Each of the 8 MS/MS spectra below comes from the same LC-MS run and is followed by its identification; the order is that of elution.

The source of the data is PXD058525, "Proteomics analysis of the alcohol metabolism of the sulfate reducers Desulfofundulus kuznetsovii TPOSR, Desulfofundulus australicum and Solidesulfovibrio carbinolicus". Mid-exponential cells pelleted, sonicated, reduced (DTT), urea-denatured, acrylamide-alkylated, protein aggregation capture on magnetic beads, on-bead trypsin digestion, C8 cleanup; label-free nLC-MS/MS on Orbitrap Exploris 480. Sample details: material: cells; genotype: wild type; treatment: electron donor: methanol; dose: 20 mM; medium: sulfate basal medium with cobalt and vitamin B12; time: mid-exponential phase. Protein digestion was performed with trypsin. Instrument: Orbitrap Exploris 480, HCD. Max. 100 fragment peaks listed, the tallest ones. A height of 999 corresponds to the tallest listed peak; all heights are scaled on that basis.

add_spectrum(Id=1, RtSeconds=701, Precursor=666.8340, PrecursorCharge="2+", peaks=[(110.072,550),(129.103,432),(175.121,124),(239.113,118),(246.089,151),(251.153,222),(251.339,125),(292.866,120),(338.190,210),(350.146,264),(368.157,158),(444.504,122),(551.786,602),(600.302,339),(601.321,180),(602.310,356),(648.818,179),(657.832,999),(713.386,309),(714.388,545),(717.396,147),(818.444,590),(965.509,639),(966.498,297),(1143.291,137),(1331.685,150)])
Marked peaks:
- 175.121: y1
- 717.396: y6
- 818.444: y7
- 965.509: y8
- 551.786: y9^2
- 602.310: y10^2
- 368.157: b3
- 600.302: y5-H2O
- 350.146: b3-H2O
- 657.832: precursor-H2O^2
- 239.113: TH internal
- 110.072: immonium H
First choice: ETHFTVDEKAR 99%

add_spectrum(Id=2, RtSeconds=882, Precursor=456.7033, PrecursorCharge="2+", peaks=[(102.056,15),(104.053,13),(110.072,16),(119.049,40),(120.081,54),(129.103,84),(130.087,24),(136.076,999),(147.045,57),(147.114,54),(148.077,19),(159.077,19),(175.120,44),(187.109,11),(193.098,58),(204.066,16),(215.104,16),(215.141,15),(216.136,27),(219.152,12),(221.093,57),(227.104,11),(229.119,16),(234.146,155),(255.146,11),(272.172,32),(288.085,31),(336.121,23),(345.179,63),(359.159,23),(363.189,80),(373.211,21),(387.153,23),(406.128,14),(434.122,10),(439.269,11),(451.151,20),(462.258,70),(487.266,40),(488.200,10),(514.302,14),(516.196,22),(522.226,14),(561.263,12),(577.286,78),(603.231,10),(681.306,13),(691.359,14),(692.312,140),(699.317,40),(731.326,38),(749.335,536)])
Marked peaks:
- 147.114: y1
- 234.146: y2
- 577.286: y5
- 692.312: y6
- 749.335: y7
- 221.093: b2
- 336.121: b3
- 129.103: y1-H2O
- 130.087: y1-NH3
- 216.136: y2-H2O
- 731.326: y7-H2O
- 193.098: a2
- 229.119: DI internal
- 136.076: immonium Y
First choice: YGDIDDSK 90% / YGDDIDSK 10%

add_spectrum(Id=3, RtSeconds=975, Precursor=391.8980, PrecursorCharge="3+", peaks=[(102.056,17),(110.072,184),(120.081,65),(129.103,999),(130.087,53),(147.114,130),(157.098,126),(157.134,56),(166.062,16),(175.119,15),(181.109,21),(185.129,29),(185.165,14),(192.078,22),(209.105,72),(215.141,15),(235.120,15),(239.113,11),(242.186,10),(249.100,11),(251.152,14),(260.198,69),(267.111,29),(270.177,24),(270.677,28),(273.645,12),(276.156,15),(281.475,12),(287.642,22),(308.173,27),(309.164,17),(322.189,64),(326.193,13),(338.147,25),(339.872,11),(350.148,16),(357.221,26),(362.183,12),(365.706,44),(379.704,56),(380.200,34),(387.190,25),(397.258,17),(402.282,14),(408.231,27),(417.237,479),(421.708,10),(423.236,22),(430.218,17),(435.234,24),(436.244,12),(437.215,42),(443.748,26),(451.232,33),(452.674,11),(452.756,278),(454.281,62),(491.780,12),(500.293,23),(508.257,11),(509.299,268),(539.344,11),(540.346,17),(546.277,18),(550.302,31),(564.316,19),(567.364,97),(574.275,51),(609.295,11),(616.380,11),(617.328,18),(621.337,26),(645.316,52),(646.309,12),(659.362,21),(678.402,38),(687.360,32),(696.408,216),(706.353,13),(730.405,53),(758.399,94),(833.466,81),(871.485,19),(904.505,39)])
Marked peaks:
- 147.114: y1
- 260.198: y2
- 397.258: y3
- 454.281: y4
- 567.364: y5
- 696.408: y6
- 833.466: y7
- 417.237: y7^2
- 904.505: y8
- 452.756: y8^2
- 509.299: y9^2
- 157.098: b2
- 130.087: y1-NH3
- 678.402: y6-H2O
- 408.231: y7-H2O^2
- 443.748: y8-H2O^2
- 500.293: y9-H2O^2
- 129.103: a2
- 242.186: a3
- 157.134: IA-CO internal
- 181.109: AH-CO internal
- 185.129: IA internal
- 209.105: AH internal
- 239.113: HE-CO internal
- 249.100: HE-H2O internal
- 251.152: HI internal
- 267.111: HE internal
- 308.173: LGH internal
- 322.189: IAH internal
- 338.147: AHE internal
- 437.215: HELG internal
- 451.232: IAHE internal
- 102.056: immonium E
- 110.072: immonium H
First choice: GVIAHELGHIK 95%

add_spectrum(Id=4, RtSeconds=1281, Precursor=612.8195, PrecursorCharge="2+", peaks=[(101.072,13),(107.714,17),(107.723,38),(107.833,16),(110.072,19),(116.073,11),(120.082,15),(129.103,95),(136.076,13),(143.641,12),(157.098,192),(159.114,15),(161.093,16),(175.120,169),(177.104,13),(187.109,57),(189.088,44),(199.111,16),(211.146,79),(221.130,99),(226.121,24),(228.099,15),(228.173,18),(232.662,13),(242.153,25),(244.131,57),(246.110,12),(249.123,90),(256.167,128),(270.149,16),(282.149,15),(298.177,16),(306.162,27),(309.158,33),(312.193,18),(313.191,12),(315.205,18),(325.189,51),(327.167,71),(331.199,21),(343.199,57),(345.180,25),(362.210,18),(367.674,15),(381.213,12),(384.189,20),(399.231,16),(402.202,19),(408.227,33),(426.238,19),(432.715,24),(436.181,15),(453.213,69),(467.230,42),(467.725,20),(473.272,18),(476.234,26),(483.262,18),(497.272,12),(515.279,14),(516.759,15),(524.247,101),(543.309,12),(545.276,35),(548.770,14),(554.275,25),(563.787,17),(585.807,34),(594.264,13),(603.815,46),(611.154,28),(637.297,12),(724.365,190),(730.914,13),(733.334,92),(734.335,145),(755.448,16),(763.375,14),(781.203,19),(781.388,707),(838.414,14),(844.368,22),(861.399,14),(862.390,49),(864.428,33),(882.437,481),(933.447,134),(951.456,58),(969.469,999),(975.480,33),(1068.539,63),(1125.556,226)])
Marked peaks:
- 175.120: y1
- 453.213: y3
- 524.247: y4
- 724.365: y6
- 781.388: y7
- 882.437: y8
- 969.469: y9
- 1068.539: y10
- 1125.556: y11
- 157.098: b2
- 256.167: b3
- 343.199: b4
- 436.181: y3-NH3
- 763.375: y7-H2O
- 864.428: y8-H2O
- 432.715: y8-H2O^2
- 951.456: y9-H2O
- 476.234: y9-H2O^2
- 554.275: y11-H2O^2
- 325.189: b4-H2O
- 426.238: b5-H2O
- 483.262: b6-H2O
- 129.103: a2
- 228.173: a3
- 315.205: a4
- 603.815: precursor-H2O^2
- 159.114: VS-CO internal
- 161.093: ST-CO internal
- 187.109: VS internal
- 189.088: ST internal
- 226.121: GVS-H2O internal
- 228.099: STG-H2O internal
- 244.131: GVS internal
- 246.110: STG internal
- 345.180: GVST internal
- 136.076: immonium Y
First choice: VGVSTGISAYDR 99%

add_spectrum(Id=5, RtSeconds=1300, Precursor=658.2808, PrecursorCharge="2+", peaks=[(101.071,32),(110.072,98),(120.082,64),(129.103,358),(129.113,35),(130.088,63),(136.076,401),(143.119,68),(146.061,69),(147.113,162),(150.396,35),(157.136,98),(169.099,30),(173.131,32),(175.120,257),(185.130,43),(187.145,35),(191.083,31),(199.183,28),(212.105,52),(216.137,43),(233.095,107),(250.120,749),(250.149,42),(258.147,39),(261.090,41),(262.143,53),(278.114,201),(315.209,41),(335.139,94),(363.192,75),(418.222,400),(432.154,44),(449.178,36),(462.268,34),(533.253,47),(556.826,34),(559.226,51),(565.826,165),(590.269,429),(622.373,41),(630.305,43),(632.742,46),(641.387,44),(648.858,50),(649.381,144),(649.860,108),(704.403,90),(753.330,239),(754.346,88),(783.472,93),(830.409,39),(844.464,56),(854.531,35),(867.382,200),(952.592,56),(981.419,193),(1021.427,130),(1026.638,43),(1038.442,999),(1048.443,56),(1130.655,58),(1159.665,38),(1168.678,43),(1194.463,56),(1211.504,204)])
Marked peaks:
- 175.120: y1
- 418.222: y3
- 533.253: y4
- 590.269: y5
- 753.330: y6
- 867.382: y7
- 981.419: y8
- 1038.442: y9
- 278.114: b2
- 335.139: b3
- 449.178: b4
- 1021.427: y9-NH3
- 261.090: b2-NH3
- 432.154: b4-NH3
- 250.120: a2
- 129.113: immonium R
- 136.076: immonium Y
First choice: NYGNNYGDGWR 99%

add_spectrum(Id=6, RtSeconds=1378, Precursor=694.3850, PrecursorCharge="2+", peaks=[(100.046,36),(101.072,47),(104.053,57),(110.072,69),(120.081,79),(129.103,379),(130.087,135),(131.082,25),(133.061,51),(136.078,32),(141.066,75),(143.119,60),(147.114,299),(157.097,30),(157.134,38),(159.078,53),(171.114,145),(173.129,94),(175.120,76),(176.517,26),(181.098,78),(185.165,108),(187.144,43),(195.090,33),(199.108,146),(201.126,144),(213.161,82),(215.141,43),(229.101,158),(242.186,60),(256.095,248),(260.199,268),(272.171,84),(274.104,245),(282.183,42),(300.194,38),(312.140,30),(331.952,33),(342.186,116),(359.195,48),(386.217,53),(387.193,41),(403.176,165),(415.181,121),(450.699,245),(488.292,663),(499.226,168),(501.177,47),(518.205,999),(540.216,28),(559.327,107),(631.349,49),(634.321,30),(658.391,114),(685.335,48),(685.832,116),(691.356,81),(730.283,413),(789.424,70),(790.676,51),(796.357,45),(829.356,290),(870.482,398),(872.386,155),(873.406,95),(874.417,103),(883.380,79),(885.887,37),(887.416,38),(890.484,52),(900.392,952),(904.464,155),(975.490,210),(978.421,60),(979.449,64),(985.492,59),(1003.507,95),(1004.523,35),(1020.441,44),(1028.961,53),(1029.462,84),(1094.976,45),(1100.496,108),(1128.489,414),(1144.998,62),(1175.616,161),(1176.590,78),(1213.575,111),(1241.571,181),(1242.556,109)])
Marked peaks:
- 175.120: y1
- 631.349: y6
- 789.424: y8
- 975.490: y10
- 1175.616: y12
- 213.161: b2
- 300.194: b3
- 887.416: y9-NH3
- 282.183: b3-H2O
- 185.165: a2
- 101.072: immonium Q
First choice: LVSLADGTVTAQGR 90%
Likely co-fragmented peptide: RMDDPDVAPMLK (2+, m/z 694.34): y1 147.114, y2 260.199, b3 403.176, y4 488.292, b4 518.205, y5 559.327, b6 730.283, b7 829.356, y8 870.482, b8 900.392, b10 1128.489, b11 1241.571

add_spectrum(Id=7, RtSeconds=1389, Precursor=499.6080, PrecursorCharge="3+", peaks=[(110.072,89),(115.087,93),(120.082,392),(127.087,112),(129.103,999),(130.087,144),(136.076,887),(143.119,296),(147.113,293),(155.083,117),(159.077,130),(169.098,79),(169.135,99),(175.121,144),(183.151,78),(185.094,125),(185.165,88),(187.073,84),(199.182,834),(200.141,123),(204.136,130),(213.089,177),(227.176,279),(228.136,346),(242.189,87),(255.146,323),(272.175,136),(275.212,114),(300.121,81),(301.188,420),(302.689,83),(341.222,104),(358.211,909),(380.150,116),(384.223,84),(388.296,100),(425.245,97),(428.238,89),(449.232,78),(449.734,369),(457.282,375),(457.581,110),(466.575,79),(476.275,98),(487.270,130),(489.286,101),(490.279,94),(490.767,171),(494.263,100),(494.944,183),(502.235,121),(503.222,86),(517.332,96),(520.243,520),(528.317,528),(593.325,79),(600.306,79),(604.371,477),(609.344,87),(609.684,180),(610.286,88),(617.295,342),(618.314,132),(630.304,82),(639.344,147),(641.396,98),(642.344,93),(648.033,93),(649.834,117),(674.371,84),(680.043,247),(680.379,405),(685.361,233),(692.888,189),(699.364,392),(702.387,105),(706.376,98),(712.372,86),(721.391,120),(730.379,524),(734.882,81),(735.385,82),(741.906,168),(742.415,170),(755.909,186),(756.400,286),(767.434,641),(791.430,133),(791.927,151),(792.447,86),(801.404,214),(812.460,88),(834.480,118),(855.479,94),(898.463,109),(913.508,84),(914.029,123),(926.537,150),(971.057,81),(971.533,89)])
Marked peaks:
- 147.113: y1
- 275.212: y2
- 388.296: y3
- 517.332: y4
- 604.371: y5
- 302.689: y5^2
- 767.434: y6
- 384.223: y6^2
- 489.286: y8^2
- 520.243: b4
- 617.295: b5
- 730.379: b6
- 129.103: y1-H2O
- 130.087: y1-NH3
- 502.235: b4-H2O
- 503.222: b4-NH3
- 712.372: b6-H2O
- 702.387: a6
- 380.150: YSE internal
- 120.082: immonium F
- 136.076: immonium Y
First choice: KDFEPLYSELKK 99%
Likely co-fragmented peptide: GGIIIPDSAKEKPMKGEVIAVGPGK (5+, m/z 499.09): y2 204.136, b3 228.136, y3 301.188, b4 341.222, y4 358.211, y5 457.282, y6 528.317, y10 926.537

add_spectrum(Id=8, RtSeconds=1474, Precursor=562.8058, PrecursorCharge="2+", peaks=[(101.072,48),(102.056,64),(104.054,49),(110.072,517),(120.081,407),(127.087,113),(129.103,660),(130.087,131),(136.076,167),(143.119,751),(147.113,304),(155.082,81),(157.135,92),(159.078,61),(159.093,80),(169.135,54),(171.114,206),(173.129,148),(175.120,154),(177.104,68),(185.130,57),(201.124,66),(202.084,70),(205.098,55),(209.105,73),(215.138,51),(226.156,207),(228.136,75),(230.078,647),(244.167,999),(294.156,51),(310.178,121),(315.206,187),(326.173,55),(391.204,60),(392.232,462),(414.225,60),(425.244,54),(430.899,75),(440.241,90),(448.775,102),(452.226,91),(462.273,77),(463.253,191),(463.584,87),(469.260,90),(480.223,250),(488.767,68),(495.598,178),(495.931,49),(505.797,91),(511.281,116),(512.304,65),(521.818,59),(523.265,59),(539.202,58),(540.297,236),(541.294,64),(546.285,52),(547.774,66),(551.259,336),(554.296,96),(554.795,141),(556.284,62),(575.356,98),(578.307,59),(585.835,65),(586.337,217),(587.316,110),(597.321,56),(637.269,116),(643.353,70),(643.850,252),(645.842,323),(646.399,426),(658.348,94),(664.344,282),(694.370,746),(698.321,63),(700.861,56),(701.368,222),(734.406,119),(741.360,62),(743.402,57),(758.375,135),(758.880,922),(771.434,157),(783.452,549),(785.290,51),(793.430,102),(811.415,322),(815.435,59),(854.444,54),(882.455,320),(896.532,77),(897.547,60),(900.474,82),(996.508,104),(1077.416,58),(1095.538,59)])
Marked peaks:
- 147.113: y1
- 310.178: y2
- 734.406: y6
- 996.508: y8
- 391.204: b3
- 815.435: b7
- 129.103: y1-H2O
- 130.087: y1-NH3
- 554.296: precursor-NH3^2
- 120.081: immonium F
- 136.076: immonium Y
First choice: KDFPDLVYK 90%